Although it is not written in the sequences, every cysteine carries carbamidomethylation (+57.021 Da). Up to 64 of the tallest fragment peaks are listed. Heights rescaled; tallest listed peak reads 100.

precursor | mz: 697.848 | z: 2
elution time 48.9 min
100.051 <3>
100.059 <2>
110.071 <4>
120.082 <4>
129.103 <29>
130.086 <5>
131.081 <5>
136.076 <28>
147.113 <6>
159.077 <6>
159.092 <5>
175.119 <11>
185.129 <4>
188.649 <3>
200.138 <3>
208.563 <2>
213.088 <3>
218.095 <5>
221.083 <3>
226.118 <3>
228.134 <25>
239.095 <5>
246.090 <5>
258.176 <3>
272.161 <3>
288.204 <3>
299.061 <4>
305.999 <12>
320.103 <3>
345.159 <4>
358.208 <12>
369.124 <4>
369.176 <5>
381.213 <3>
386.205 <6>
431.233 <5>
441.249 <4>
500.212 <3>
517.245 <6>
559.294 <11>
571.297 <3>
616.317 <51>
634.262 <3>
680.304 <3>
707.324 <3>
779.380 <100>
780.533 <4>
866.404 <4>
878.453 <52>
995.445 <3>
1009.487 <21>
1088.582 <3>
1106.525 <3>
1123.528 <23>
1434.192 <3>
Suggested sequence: SAINMVYGGAGAGAR [0.99]
Monoisotopic mass: 1393.6772 Da | Bond coverage: 9 of 14 | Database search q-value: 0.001 | From protein: Ferredoxin/flavodoxin oxidoreductase,alpha subunit (CD630_01160, Q18CK8) | Position in protein: 58-72 | Stretches of unproven order: S1-A2, G9-A10, G11-A14
Peak labels:
m/z 131.08: a2
m/z 136.08: imm. Y
m/z 159.08: b2
m/z 175.12: y1
m/z 185.13: int AI
m/z 200.14: int IN-CO
m/z 218.10: int NM-CO
m/z 228.13: int IN
m/z 246.09: int NM
m/z 272.16: b3
m/z 345.16: int NMV
m/z 358.21: a4
m/z 369.18: b4-NH3
m/z 386.21: b4
m/z 431.23: y5
m/z 500.21: b5-NH3
m/z 517.25: b5
m/z 559.29: y7
m/z 616.32: b6
m/z 779.38: b7
m/z 878.45: y10
m/z 1009.49: y11
m/z 1106.53: y12-NH3
m/z 1123.53: y12

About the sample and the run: The sample originates from Clostridioides difficile 630. Sample details: strain: 630; material: spores; extract: total spore proteins, urea 8 M. The protease here was trypsin. Spectra were acquired by HCD fragmentation; the instrument was Q Exactive HF.